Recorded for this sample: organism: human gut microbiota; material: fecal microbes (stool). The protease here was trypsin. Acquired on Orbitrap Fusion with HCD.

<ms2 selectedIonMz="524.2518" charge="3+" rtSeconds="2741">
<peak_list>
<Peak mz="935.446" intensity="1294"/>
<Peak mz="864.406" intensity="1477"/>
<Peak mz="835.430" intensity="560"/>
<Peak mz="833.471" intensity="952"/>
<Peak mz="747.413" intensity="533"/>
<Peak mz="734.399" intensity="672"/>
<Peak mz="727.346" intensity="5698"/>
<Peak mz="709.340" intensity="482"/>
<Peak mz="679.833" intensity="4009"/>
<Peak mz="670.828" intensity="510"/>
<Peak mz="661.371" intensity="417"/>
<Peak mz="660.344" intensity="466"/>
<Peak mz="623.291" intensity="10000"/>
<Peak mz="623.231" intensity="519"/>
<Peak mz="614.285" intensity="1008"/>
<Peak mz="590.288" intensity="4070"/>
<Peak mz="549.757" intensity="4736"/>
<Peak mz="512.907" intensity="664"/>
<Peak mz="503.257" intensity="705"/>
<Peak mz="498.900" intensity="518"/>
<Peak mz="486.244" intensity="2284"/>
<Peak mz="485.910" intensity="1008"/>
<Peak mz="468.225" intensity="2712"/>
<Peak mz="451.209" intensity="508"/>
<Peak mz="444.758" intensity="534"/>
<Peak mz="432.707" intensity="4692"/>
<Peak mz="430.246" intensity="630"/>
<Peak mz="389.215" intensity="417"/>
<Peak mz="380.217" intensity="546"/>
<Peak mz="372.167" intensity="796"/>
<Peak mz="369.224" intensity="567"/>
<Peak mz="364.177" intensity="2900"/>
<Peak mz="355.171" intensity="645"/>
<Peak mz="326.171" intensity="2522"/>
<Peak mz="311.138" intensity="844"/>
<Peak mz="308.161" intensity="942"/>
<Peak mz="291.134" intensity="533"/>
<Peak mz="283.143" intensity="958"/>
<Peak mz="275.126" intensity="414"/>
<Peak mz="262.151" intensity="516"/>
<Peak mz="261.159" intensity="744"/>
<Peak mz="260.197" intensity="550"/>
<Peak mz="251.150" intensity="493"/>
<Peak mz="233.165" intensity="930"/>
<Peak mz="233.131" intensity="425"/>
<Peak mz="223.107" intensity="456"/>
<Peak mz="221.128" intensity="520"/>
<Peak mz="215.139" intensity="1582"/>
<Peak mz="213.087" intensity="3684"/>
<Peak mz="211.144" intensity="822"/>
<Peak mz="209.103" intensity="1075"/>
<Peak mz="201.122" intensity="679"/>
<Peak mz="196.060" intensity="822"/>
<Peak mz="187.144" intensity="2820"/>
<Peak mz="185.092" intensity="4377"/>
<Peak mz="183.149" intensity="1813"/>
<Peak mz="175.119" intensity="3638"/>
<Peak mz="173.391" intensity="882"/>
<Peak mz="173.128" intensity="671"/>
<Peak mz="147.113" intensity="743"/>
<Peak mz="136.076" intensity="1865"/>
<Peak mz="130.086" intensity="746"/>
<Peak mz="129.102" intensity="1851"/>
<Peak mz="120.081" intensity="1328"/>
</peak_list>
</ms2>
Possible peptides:
* DPLFYSHHANVDR | confident
Modified residues: none
Molecular formula: C70H99N21O21
Mass error: +0.7 ppm
Matched intensity: 54%
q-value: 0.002
Order not fixed by the main ion series: S6-A9, V11-D12
Fragment annotation:
immonium F: 120.08
immonium Y: 136.08
y1: 175.12
int(PL-CO): 183.15
a2: 185.09
int(HA): 209.10
int(PL): 211.14
b2: 213.09
int(LF-CO): 233.17
int(LF): 261.16
int(HH): 275.13
int(FY-CO): 283.14
b3-H2O: 308.16
int(FY): 311.14
b3: 326.17
y3: 389.22
y8^2: 468.23
y12^3: 485.91
y4: 503.26
y9^2: 549.76
y10-H2O^2: 614.29
y10^2: 623.29
y11-H2O^2: 670.83
y11^2: 679.83
y8: 935.45